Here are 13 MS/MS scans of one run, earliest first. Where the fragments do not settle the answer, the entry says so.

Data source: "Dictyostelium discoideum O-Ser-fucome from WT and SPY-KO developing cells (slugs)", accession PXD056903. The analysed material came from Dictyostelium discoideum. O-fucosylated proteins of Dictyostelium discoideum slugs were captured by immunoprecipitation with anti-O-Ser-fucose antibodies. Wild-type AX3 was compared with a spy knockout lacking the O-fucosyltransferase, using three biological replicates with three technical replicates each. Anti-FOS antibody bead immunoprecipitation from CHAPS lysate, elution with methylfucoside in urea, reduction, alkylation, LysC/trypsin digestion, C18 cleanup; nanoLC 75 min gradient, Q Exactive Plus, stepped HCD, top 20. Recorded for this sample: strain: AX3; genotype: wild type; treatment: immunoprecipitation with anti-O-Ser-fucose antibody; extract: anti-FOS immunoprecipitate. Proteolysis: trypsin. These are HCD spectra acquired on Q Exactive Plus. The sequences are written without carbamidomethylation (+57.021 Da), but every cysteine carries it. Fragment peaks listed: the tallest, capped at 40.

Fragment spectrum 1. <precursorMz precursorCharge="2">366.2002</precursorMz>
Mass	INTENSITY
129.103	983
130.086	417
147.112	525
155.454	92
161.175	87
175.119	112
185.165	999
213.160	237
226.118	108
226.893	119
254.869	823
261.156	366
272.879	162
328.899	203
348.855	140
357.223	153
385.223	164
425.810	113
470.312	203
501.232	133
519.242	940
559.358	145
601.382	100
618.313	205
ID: LVGDEAK (0.60); else something unlisted (0.40)
Matched peaks:
ion	m/z
y1-H2O	129.103
y1-NH3	130.086
y1	147.112
a2	185.165
b2	213.160
y5-H2O	501.232
y5	519.242
y6	618.313

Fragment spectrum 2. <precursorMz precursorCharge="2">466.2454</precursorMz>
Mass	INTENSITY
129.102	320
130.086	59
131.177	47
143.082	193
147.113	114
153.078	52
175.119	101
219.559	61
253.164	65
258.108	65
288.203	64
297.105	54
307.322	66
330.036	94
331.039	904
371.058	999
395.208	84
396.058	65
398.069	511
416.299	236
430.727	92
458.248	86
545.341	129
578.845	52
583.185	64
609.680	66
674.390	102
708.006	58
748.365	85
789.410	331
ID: AADEEIRK (0.95)
Modified residues: none
Molecular formula: C38H66N12O15
Calculated mass: 930.4771 Da
Matched intensity: 33%
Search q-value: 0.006
Species: Dictyostelium discoideum
Order taken from the database: I6-R7
Matched peaks:
ion	m/z
y1-H2O	129.102
y1-NH3	130.086
b2	143.082
y1	147.113
b3	258.108
y6++	395.208
y3	416.299
y7++	430.727
y4	545.341
y5	674.390
y6	789.410

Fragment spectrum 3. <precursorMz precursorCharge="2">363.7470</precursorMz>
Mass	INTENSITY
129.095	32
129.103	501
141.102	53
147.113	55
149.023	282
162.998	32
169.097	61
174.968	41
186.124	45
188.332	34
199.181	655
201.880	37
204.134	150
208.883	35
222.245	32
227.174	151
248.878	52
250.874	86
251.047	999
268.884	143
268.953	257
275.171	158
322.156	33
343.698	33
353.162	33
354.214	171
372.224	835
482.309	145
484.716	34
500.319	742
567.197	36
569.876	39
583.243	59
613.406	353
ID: IIKPAGK (0.98)
Modified residues: none
Molecular formula: C34H63N9O8
Calculated mass: 725.4800 Da
Matched intensity: 61%
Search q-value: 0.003
Species: Dictyostelium discoideum
Order taken from the database: none
Matched peaks:
ion	m/z
y1-H2O	129.103
internal PA-CO	141.102
y1	147.113
internal PA	169.097
y2-H2O	186.124
a2	199.181
y2	204.134
b2	227.174
y3	275.171
y4-H2O	354.214
y4	372.224
y5	500.319
y6	613.406

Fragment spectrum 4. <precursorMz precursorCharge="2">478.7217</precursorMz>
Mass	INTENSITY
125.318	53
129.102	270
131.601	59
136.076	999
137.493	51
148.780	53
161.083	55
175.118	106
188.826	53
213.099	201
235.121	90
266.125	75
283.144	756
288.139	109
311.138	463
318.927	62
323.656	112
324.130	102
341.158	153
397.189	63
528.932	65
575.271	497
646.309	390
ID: no reliable match

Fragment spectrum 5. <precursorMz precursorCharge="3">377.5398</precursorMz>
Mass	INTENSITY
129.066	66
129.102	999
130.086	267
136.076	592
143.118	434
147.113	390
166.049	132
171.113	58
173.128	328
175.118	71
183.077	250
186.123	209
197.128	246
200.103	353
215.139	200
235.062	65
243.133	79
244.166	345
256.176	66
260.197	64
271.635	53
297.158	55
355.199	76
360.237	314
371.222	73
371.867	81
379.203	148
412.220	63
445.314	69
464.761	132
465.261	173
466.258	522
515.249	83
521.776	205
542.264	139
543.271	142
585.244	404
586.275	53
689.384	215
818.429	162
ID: AQIEDEGKIK (0.98)
Modified residues: none
Molecular formula: C48H83N13O18
Calculated mass: 1129.5979 Da
Matched intensity: 43%
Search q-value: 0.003
Species: Dictyostelium discoideum
Order taken from the database: A1-Q2, D5-E6, G7-K8
Matched peaks:
ion	m/z
y1-H2O	129.102
y1-NH3	130.086
y1	147.113
b2-NH3	183.077
b2	200.103
y2	260.197
precursor-NH3+++	371.867
y4	445.314
y8++	466.258
y9-NH3++	521.776
y6	689.384
y7	818.429

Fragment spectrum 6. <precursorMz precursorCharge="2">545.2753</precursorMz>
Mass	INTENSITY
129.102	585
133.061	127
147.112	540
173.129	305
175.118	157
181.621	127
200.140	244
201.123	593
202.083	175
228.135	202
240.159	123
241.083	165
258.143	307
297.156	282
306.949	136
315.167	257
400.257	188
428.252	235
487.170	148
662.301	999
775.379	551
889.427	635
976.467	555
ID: LSNIEEEQK (0.90)
Modified residues: none
Molecular formula: C45H76N12O19
Calculated mass: 1088.5350 Da
Matched intensity: 87%
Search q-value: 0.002
Species: Dictyostelium discoideum
Order taken from the database: E5-Q8
Matched peaks:
ion	m/z
y1-H2O	129.102
y1	147.112
a2	173.129
internal NI-CO	200.140
b2	201.123
internal SN	202.083
internal NI	228.135
y2-NH3	258.143
b3-H2O	297.156
b3	315.167
a4	400.257
b4	428.252
y5	662.301
y6	775.379
y7	889.427
y8	976.467

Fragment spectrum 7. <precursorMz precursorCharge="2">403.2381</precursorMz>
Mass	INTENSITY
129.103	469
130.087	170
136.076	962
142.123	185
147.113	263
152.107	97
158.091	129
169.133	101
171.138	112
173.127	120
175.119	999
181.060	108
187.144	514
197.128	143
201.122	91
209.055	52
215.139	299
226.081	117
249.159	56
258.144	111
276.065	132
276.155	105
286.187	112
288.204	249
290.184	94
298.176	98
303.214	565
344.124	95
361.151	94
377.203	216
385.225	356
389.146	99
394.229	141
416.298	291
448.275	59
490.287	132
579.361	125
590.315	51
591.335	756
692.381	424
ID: LTTLTEK (0.99)
Modified residues: none
Molecular formula: C35H64N8O13
Calculated mass: 804.4593 Da
Matched intensity: 41%
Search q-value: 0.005
Species: Dictyostelium discoideum
Order taken from the database: none
Matched peaks:
ion	m/z
y1-H2O	129.103
y1-NH3	130.087
y1	147.113
a2	187.144
b2-H2O	197.128
b2	215.139
y2-H2O	258.144
y2	276.155
b3-H2O	298.176
y3	377.203
precursor-H2O++	394.229
y4	490.287
y5	591.335
y6	692.381

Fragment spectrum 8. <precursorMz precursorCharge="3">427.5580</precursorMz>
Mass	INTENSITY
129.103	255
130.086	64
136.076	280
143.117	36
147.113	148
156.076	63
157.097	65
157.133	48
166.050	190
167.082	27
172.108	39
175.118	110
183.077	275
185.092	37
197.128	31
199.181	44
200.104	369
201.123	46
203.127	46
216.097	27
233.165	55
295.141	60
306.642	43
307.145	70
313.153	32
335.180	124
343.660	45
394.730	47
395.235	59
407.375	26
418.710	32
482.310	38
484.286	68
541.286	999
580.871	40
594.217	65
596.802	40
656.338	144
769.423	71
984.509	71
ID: AQPSQLGDHSLK (0.95)
Modified residues: none
Molecular formula: C54H89N17O19
Calculated mass: 1279.6521 Da
Matched intensity: 66%
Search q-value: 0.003
Species: Dictyostelium discoideum
Order taken from the database: A1-Q2, S4-Q5, G7-D8, H9-L11
Matched peaks:
ion	m/z
y1-H2O	129.103
y1-NH3	130.086
y1	147.113
internal PS-CO	157.097
internal PS-H2O	167.082
a2	172.108
b2-NH3	183.077
internal PS	185.092
b2	200.104
internal SL	201.123
internal SQ	216.097
internal QPS-H2O	295.141
internal QPS	313.153
y4	484.286
y10++	541.286
y11-NH3++	596.802
y6	656.338
y7	769.423
y9	984.509

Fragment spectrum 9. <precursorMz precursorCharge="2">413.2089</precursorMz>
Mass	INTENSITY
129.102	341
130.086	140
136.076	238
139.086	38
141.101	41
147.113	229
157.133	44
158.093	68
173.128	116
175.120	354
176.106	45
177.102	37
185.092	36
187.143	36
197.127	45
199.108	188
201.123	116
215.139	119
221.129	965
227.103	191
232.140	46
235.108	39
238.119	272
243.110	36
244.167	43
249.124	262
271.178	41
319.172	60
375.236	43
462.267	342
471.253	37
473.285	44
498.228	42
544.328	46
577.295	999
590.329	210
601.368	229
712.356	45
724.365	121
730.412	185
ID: TFDSSLR (0.90)
Modified residues: none
Molecular formula: C35H56N10O13
Calculated mass: 824.4028 Da
Matched intensity: 52%
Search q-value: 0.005
Species: Dictyostelium discoideum
Order taken from the database: S5-L6
Matched peaks:
ion	m/z
y1-NH3	158.093
internal SL-CO	173.128
y1	175.120
internal SL	201.123
a2	221.129
b2	249.124
y2-NH3	271.178
y3	375.236
y4	462.267
y5	577.295
y6	724.365

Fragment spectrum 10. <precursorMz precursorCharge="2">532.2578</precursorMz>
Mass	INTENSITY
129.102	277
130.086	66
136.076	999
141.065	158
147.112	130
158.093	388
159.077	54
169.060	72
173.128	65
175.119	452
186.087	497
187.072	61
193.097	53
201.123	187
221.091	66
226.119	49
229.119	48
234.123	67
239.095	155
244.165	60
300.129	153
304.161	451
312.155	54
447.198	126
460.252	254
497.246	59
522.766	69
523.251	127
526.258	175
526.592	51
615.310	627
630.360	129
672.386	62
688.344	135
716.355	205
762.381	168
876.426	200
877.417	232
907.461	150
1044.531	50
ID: no reliable match
Seems to contain ions of: NANFPVDER (2+), giving y1 175.119, b2 186.087, b3 300.129, y2 304.161, b4 447.198, y5 615.310, y6 762.381, y7 876.426

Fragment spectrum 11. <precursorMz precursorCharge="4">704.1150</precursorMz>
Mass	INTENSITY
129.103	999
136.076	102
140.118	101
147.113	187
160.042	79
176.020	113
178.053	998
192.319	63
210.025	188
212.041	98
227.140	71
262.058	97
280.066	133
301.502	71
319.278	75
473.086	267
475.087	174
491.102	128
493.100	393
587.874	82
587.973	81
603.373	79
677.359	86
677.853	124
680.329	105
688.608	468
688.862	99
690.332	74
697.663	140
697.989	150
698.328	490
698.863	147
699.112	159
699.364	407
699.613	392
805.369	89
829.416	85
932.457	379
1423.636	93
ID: no peptide assigned

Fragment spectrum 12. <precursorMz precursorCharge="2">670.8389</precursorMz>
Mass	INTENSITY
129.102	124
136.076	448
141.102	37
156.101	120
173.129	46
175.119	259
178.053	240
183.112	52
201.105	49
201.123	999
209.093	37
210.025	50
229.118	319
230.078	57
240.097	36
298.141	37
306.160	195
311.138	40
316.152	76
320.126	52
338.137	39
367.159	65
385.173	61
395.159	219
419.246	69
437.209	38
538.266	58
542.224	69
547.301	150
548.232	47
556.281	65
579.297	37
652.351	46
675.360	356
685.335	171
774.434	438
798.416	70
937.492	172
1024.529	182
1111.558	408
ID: no peptide assigned

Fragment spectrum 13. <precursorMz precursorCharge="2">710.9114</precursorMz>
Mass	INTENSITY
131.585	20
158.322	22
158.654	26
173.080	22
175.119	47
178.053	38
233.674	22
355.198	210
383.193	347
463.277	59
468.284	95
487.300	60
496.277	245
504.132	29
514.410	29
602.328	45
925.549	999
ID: (pyro)-QSALIPLLDLAQR (0.90)
Modified residues: cyclisation to pyroglutamate on the N-terminus
Molecular formula: C64H109N17O19
Calculated mass: 1419.8086 Da
Matched intensity: 91%
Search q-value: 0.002
Species: Dictyostelium discoideum
Order taken from the database: Q1-L4, P6-L8, L10-Q12
Matched peaks:
ion	m/z
y1	175.119
a4	355.198
b4	383.193
y8++	463.277
a5	468.284
y4	487.300
b5	496.277
y5	602.328
y8	925.549